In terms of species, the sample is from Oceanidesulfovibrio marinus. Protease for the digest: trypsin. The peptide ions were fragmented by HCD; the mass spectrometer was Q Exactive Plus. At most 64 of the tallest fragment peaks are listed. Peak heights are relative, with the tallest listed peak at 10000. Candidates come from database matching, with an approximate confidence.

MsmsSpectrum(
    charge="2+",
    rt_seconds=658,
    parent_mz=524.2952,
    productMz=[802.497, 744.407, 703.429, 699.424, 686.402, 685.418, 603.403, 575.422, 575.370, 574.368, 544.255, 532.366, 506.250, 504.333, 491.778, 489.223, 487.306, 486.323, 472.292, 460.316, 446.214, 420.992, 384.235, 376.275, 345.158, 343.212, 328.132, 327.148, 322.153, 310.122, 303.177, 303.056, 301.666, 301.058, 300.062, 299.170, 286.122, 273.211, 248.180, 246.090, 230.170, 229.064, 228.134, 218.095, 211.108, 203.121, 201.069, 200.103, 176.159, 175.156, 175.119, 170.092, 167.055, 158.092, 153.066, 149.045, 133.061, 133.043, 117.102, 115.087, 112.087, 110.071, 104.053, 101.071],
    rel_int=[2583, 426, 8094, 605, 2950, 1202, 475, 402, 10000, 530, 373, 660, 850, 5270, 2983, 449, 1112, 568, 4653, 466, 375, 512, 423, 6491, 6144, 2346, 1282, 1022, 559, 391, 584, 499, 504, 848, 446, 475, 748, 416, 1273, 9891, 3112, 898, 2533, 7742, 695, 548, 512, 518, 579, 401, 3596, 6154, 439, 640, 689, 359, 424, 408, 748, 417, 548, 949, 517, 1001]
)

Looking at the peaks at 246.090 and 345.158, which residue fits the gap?
The match is valine (V): gap 99.068, residue mass 99.068.

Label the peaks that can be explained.
| m/z | ion |
|---|---|
| 376.275 | y1 |
| 504.333 | y2 |
| 575.370 | y3 |
| 703.429 | y4 |
| 802.497 | y5 |
| 246.090 | b2 |
| 345.158 | b3 |
| 544.255 | b5 |
| 486.323 | y2-H2O |
| 487.306 | y2-NH3 |
| 685.418 | y4-H2O |
| 686.402 | y4-NH3 |
| 229.064 | b2-NH3 |
| 327.148 | b3-H2O |
| 328.132 | b3-NH3 |
| 218.095 | a2 |
| 200.103 | int QA |
| 228.134 | int VQ |
| 299.170 | int VQA |
| 101.071 | imm Q |
| 104.053 | imm M |
| 230.170 | cleaved tag |

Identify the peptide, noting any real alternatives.
NMVQAQK(+229.16) (secure)

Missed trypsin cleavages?
Missed sites: 0.

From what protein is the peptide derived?
Adenylate kinase (adk, A0A6P1ZIH6), residues 88 to 94.

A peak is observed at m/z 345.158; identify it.
Peak at m/z 345.158, assigned b3: the first 3 residues (NMV), charge 1+.

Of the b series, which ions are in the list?
b2, b3 and b5.